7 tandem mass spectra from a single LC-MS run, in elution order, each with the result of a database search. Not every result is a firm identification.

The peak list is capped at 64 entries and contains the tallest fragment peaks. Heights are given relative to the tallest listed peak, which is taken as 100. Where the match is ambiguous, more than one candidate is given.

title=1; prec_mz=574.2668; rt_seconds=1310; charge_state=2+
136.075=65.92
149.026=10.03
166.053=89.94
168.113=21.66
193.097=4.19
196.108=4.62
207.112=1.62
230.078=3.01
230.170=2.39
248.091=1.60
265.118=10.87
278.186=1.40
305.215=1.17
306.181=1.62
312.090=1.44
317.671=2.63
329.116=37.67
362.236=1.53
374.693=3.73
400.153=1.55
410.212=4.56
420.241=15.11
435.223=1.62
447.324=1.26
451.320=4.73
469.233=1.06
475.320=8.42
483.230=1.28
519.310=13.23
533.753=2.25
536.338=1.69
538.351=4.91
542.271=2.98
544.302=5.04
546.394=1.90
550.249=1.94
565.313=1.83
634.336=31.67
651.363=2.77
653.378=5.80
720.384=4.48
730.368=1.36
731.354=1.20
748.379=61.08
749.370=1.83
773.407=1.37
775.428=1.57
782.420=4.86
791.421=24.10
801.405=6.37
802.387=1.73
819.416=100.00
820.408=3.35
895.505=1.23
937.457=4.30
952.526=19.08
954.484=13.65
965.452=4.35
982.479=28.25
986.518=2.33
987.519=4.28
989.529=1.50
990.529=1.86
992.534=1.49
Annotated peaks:
mz,ion
166.053,y(1) +M[+15.9949]
329.116,y(2) +Y
400.153,y(3) +A
420.241,b(1) +[+304.2071]-D
519.310,b(2) +V
634.336,b(3) +D
748.379,b(4) +N
819.416,b(5) +A
982.479,b(6) +Y
265.118,y(2)-CH4SO
730.368,b(4)-H2O
731.354,b(4)-NH3
801.405,b(5)-H2O
802.387,b(5)-NH3
965.452,b(6)-NH3
720.384,a(4)
791.421,a(5)
954.484,a(6)
542.271,prec-CH4SO²⁺
230.078,DN internal
136.075,imm. Y
305.215,tag ion
Match: [+304.2071]-DVDNAYM[+15.9949], probability 99%
PTMs: a TMTpro tag on the N-terminus and oxidation on M7
Theoretical neutral mass: 1146.5188 Da
Precursor mass error: +0.2 ppm
Bond coverage: 6 of 6

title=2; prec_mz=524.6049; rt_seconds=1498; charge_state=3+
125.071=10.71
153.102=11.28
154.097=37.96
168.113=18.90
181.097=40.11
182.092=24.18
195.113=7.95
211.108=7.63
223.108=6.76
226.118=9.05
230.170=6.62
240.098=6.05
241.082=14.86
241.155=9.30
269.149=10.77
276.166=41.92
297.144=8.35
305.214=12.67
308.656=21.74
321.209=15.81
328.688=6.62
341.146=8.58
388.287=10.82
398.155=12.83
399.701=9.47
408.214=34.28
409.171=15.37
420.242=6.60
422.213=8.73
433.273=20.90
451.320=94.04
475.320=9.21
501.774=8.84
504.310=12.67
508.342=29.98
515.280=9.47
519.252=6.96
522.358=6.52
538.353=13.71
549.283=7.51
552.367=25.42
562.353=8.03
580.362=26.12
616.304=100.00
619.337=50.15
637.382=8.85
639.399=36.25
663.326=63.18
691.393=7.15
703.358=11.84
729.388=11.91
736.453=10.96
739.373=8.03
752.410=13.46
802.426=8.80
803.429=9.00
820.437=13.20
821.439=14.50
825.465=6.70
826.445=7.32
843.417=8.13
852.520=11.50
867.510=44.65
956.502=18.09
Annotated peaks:
mz,ion
276.166,y(2) +TR
519.252,y(4) +QD
616.304,y(5) +P
308.656,y(5)²⁺
729.388,y(6) +I
826.445,y(7) +P
420.242,b(1) +[+304.2071]-D
549.283,b(2) +E
663.326,b(3) +N
843.417,b(5) +T[-18.0106]P
956.502,b(6) +I
341.146,PQD internal
305.214,tag ion
Match: [+304.2071]-DENT[-18.0106]PIPQDTR, probability 90%
PTMs: a TMTpro tag on the N-terminus and dehydration on T4
Theoretical neutral mass: 1570.7912 Da
Precursor mass error: +1.1 ppm
Bond coverage: 8 of 10

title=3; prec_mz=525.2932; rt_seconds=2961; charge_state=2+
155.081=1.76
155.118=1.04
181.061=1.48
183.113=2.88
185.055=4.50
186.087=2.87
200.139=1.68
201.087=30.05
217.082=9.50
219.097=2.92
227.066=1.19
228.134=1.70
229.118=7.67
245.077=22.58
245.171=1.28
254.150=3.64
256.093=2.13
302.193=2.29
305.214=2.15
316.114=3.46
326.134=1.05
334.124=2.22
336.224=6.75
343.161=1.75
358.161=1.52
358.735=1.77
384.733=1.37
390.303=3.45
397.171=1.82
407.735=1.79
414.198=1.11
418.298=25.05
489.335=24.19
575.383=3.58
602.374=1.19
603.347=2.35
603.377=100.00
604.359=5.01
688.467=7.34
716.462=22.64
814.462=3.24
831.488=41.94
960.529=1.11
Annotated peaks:
mz,ion
219.097,y(2) +EA
334.124,y(3) +D
418.298,b(1) +[+304.2071]-L
489.335,b(2) +A
603.377,b(3) +N
716.462,b(4) +I
831.488,b(5) +D
960.529,b(6) +E
201.087,y(2)-H2O
316.114,y(3)-H2O
814.462,b(5)-NH3
390.303,a(1)
575.383,a(3)
688.467,a(4)
186.087,AN internal
200.139,NI-CO internal
217.082,DE-CO internal
227.066,DE-H2O internal
228.134,NI internal
229.118,ID internal
245.077,DE internal
343.161,NID internal
358.161,IDE internal
414.198,ANID internal
305.214,tag ion
Match: [+304.2071]-LANIDEA, probability 99%
PTMs: a TMTpro tag on the N-terminus
Theoretical neutral mass: 1048.5725 Da
Precursor mass error: -0.6 ppm
Bond coverage: 6 of 6

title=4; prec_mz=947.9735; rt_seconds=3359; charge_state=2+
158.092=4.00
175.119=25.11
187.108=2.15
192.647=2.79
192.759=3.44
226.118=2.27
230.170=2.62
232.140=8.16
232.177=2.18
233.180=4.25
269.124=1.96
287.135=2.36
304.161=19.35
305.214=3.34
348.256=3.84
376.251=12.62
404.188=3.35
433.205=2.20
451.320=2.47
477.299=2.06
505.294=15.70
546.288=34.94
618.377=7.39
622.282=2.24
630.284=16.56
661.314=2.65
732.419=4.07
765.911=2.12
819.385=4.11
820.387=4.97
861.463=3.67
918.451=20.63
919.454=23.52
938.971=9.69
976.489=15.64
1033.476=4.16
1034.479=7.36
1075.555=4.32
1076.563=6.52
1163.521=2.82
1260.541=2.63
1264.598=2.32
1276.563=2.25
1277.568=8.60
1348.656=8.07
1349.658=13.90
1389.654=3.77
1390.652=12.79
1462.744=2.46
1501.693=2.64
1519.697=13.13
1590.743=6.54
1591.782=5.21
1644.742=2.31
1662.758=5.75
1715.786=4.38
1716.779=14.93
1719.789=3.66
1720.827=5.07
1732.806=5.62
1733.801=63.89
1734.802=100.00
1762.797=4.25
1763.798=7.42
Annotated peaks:
mz,ion
175.119,y(1) +R
304.161,y(2) +E
433.205,y(3) +E
546.288,y(4) +L
661.314,y(5) +D
819.385,y(7) +SA
918.451,y(8) +V
1033.476,y(9) +D
1276.563,y(11) +NE
1389.654,y(12) +L
376.251,b(1) +[+304.2071]-A
505.294,b(2) +E
618.377,b(3) +L
732.419,b(4) +N
861.463,b(5) +E
976.489,b(6) +D
1075.555,b(7) +V
1348.656,b(10) +SAD
158.092,y(1)-NH3
287.135,y(2)-NH3
348.256,a(1)
477.299,a(2)
305.214,tag ion
820.387,y(7) isotope
919.454,y(8) isotope
1034.479,y(9) isotope
1076.563,b(7) isotope
1277.568,y(11) isotope
1349.658,b(10) isotope
1390.652,y(12) isotope
Match: [+304.2071]-AELNEDVSADLEER via the M+1 peak, probability 99%
PTMs: a TMTpro tag on the N-terminus
Theoretical neutral mass: 1892.9288 Da
Bond coverage: 12 of 13

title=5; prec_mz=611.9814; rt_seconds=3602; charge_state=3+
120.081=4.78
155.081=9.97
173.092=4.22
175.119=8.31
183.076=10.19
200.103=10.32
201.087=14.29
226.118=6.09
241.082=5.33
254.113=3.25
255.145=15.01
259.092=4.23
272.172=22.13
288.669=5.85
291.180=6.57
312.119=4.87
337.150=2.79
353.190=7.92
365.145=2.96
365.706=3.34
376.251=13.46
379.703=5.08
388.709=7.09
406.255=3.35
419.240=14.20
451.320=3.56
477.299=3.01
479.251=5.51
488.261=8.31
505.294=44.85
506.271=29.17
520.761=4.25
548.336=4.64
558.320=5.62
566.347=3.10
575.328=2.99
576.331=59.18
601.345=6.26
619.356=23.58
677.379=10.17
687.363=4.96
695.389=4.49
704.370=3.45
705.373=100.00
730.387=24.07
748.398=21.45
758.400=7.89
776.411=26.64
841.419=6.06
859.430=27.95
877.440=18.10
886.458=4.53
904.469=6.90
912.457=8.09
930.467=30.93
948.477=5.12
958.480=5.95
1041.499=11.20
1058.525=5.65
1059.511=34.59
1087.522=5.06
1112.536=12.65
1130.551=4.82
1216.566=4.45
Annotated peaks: none
Match: no peptide assigned

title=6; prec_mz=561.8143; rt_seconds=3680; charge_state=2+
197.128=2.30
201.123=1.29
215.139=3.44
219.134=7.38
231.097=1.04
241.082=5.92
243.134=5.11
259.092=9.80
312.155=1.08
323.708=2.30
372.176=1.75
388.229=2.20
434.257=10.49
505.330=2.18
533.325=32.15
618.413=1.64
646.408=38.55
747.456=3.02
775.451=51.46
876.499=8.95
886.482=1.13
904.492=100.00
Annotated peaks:
mz,ion
219.134,y(2) +IS
434.257,b(1) +[+304.2071]-E
533.325,b(2) +V
646.408,b(3) +L
775.451,b(4) +E
904.492,b(5) +E
201.123,y(2)-H2O
886.482,b(5)-H2O
505.330,a(2)
618.413,a(3)
747.456,a(4)
876.499,a(5)
215.139,LE-CO internal
231.097,EE-CO internal
241.082,EE-H2O internal
243.134,LE internal
259.092,EE internal
372.176,LEE internal
Match: [+304.2071]-EVLEEIS, probability 98%
PTMs: a TMTpro tag on the N-terminus
Theoretical neutral mass: 1121.6141 Da
Precursor mass error: -0.0 ppm
Bond coverage: 5 of 6

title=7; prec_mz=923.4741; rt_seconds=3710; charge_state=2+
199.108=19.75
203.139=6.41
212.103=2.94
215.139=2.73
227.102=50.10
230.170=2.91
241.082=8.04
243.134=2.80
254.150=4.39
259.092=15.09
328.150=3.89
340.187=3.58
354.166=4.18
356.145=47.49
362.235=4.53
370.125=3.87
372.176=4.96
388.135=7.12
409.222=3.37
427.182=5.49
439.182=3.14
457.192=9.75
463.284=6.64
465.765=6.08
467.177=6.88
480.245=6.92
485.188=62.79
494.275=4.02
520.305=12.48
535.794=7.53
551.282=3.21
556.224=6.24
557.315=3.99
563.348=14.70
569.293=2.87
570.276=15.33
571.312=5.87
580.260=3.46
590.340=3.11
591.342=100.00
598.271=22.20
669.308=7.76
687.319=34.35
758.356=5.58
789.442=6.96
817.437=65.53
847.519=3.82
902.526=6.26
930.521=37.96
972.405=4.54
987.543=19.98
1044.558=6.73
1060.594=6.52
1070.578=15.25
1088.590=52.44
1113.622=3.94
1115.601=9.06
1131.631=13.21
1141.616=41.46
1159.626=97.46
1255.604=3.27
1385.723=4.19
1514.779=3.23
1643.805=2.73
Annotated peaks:
mz,ion
203.139,y(2) +LA
687.319,y(6)
758.356,y(7) +A
1255.604,y(12)
362.235,b(1) +[+304.2071]-G
463.284,b(2) +T
520.305,b(3) +G
591.342,b(4) +A
817.437,b(6) +PE
930.521,b(7) +L
987.543,b(8) +G
1088.590,b(9) +T
1159.626,b(10) +A
1385.723,b(12) +PE
1643.805,b(14) +EE
669.308,y(6)-H2O
1070.578,b(9)-H2O
1141.616,b(10)-H2O
563.348,a(4)
789.442,a(6)
902.526,a(7)
1060.594,a(9)
1131.631,a(10)
199.108,PE-CO internal
215.139,EL-CO internal
227.102,PE internal
241.082,EE-H2O internal
243.134,EL internal
259.092,EE internal
340.187,PEL internal
354.166,EEL-H2O internal
356.145,PEE internal
370.125,EEE-H2O internal
372.176,EEL internal
388.135,EEE internal
427.182,APEE internal
485.188,PEEE internal
569.293,PELGTA internal
598.271,PEEEL internal
Match: [+304.2071]-GTGAPELGTAPEEELA, probability 99%
PTMs: a TMTpro tag on the N-terminus
Theoretical neutral mass: 1844.9328 Da
Precursor mass error: +0.4 ppm
Bond coverage: 11 of 15

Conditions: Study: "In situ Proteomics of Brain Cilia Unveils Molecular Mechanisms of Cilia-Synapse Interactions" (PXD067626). Organism: Mus musculus. Streptavidin bead enrichment of biotinylated proteins, on-bead trypsin digestion, TMTpro labelling, pooling, high-pH reversed-phase fractionation (6 or 12 fractions); nanoLC on Accucore C18 with FAIMS on Orbitrap Exploris 480 or Ascend, HCD MS2. Sample details: extract: streptavidin-enriched biotinylated proteins; fraction: fraction 1. The peptides come from proteins digested with trypsin. Precursor fragmentation: HCD.